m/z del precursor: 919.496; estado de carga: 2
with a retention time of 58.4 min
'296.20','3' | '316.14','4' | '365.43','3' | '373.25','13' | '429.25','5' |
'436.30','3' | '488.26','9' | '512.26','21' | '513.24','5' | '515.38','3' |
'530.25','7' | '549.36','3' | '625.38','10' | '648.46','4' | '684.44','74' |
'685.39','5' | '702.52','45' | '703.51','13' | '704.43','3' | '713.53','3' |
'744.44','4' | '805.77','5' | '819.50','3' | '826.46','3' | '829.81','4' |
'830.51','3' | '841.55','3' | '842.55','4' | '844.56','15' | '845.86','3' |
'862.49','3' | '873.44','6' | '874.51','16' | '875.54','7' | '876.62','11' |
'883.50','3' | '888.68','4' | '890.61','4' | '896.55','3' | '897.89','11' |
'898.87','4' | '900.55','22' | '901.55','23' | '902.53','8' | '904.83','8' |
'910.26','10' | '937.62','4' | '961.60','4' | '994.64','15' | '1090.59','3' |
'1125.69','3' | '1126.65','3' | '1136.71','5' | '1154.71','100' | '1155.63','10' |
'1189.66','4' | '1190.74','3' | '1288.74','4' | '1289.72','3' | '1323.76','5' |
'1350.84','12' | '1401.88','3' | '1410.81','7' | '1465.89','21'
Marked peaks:
373.25  y4
488.26  y5
684.44  y7
937.62  y10
994.64  y11
1125.69  y12
1323.76  y14
1410.81  y15
515.38  b5
713.53  b7
844.56  b8
901.55  b9
1154.71  b12
1350.84  b14
1465.89  b15
826.46  b8-H2O
883.50  b9-H2O
1136.71  b12-H2O
685.39  y7 isotope
902.53  b9 isotope
1155.63  b12 isotope
Proposed sequence: KISVSPTMGPGVPVDPSGL
Confidence in the match: high
Modified residues: none
Explained intensity: 54%
Bonds covered: 8 of 18
Protein: Large ribosomal subunit protein uL1 (rplA, A0A1E7YQK7)
Location: 211-229
Protein's organism: Acidithiobacillus caldus
Observed mass: 1836.977 Da
Residues the ladder does not order: K1-V4, P6-T7, P10-V12, P13-V14, P16-L19

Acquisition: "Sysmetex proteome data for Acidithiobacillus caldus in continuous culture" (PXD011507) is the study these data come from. This one is from Acidithiobacillus caldus. Sample details: strain: DSM 8584; genome: GCF_000175575.2; setting: axenic continuous culture, 38 °C; medium: Mackintosh basal salt medium with 5 mM potassium tetrathionate, pH 2.0. For digestion, trypsin was used. Spectra were acquired by CID fragmentation; the instrument was LTQ Orbitrap Elite. MS2 resolution: low (0.5 m/z tolerance).